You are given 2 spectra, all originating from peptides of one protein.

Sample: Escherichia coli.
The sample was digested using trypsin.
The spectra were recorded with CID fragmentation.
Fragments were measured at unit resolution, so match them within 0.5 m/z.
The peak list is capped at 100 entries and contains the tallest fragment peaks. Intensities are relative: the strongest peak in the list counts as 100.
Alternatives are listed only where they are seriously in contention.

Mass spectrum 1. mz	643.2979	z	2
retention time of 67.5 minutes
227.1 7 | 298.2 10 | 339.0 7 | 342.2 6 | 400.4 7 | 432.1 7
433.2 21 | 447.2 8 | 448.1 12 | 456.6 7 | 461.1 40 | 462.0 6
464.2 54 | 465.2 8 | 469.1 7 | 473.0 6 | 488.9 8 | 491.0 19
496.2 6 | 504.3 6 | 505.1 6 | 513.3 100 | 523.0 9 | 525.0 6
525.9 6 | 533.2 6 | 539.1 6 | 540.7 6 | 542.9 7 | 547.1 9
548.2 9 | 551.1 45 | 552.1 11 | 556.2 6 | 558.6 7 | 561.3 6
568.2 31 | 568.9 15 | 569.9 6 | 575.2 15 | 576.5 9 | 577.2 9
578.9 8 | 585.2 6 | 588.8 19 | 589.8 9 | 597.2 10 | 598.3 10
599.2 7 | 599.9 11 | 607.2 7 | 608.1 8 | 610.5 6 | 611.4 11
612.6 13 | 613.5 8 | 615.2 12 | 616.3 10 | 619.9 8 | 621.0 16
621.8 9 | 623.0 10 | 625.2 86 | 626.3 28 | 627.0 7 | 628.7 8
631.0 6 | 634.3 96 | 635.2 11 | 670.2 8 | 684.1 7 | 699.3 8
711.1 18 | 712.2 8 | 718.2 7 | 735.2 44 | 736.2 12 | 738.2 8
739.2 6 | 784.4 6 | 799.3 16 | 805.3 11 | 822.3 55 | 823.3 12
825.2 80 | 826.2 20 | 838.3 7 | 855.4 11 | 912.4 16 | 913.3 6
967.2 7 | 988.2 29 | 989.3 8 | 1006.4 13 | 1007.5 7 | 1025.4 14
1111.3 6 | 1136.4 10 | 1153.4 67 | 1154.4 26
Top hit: LLAYNC[Carbamidomethyl]SPSFN
Estimated confidence: 0.99
Peak annotations: 464.2: y4, 551.1: y5, 711.1: y6, 825.2: y7, 988.2: y8, 227.1: b2, 298.2: b3, 461.1: b4, 575.2: b5, 735.2: b6, 822.3: b7, 1006.4: b9, 1153.4: b10, 718.2: b6-NH3, 805.3: b7-NH3, 1136.4: b10-NH3, 433.2: a4, 634.3: precursor-H2O++, 462.0: b4 M+1, 465.2: y4 M+1, 552.1: y5 M+1, 712.2: y6 M+1, 736.2: b6 M+1, 823.3: b7 M+1, 826.2: y7 M+1, 1007.5: b9 M+1

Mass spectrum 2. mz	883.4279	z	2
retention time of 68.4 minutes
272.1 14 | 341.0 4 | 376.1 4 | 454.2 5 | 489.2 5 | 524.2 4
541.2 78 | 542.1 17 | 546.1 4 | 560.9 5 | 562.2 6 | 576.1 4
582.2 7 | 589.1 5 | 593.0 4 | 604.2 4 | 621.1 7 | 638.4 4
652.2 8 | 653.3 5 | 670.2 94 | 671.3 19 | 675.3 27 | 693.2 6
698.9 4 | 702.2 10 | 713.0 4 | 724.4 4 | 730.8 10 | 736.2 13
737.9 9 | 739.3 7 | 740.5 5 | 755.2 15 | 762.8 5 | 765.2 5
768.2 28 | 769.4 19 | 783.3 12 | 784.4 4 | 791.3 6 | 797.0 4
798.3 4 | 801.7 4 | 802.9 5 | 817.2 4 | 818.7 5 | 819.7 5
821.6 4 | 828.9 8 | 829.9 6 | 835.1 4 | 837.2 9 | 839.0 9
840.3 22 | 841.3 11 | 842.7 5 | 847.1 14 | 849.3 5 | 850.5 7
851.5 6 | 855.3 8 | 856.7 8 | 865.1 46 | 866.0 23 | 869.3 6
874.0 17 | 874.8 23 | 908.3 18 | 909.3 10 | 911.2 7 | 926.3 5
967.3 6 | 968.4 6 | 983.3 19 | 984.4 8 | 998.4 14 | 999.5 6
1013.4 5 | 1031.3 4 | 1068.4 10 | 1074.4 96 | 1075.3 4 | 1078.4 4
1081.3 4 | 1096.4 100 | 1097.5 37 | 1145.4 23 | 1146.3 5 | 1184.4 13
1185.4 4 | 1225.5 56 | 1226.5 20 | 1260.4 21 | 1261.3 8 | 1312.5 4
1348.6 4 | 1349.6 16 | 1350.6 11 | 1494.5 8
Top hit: [Delta:H(2)C(2)]-ADQIQWSAGIEPGDPR
Estimated confidence: 0.90
Peak annotations: 272.1: y2, 541.2: y5, 670.2: y6, 783.3: y7, 840.3: y8, 911.2: y9, 998.4: y10, 1184.4: y11, 1312.5: y12, 341.0: b3, 454.2: b4, 582.2: b5, 768.2: b6, 855.3: b7, 926.3: b8, 983.3: b9, 1096.4: b10, 1225.5: b11, 1494.5: b14, 524.2: y5-NH3, 652.2: y6-H2O, 765.2: y7-H2O, 837.2: b7-H2O, 908.3: b8-H2O, 1078.4: b10-H2O, 1068.4: a10, 542.1: y5 M+1, 671.3: y6 M+1, 784.4: y7 M+1, 841.3: y8 M+1, 984.4: b9 M+1, 999.5: y10 M+1, 1097.5: b10 M+1, 1185.4: y11 M+1, 1226.5: b11 M+1

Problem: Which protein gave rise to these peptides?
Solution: Isocitrate lyase (aceA, P0A9G6).

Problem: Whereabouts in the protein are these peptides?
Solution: ADQIQWSAGIEPGDPR (131-146), LLAYNCSPSFN (313-323).

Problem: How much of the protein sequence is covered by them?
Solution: 6% (27 of 434 residues).